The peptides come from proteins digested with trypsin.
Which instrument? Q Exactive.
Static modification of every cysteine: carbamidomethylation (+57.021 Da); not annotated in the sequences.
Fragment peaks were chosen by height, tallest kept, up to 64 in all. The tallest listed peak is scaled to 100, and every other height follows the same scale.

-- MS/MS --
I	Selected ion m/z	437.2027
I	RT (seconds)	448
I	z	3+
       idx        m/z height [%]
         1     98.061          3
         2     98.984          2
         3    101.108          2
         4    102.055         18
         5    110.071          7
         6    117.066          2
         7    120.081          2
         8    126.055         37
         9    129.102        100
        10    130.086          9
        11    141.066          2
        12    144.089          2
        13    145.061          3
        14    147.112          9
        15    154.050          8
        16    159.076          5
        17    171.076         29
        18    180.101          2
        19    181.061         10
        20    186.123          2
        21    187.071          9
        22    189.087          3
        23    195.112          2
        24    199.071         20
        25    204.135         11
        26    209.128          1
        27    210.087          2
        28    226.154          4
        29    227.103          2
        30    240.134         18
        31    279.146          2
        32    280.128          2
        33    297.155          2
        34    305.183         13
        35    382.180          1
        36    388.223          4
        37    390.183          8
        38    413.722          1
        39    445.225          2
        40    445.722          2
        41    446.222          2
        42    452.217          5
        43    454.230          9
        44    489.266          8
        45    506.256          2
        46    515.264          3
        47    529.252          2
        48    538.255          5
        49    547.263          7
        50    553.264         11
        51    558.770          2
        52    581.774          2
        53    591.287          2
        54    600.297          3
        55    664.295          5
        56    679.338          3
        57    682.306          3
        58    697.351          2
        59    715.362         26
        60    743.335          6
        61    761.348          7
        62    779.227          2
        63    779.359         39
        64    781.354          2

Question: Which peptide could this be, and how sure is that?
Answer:
1) ESGEKPETM(ox)TGK [99%]

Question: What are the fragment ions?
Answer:
101.108  imm K
102.055  a1
129.102  y1-H2O
130.086  y1-NH3
144.089  y3-H2O^2+
147.112  y1
186.123  y2-H2O
189.087  a2
199.071  b2-H2O
204.135  y2
305.183  y3
390.183  y7^2+
445.225  y8-H2O^2+
445.722  y8-NH3^2+
452.217  y4
454.230  y8^2+
489.266  y5-CH4SO
515.264  y10-CH4SO^2+
538.255  y10-H2O^2+
547.263  y10^2+
553.264  y5
581.774  y11-H2O^2+
664.295  y6-H2O
682.306  y6
715.362  y7-CH4SO
761.348  y7-H2O
779.359  y7

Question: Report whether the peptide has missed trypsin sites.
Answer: No.

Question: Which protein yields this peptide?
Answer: HM13 (MEDL_18272, A0A8S3RFK2), residues 64 to 75.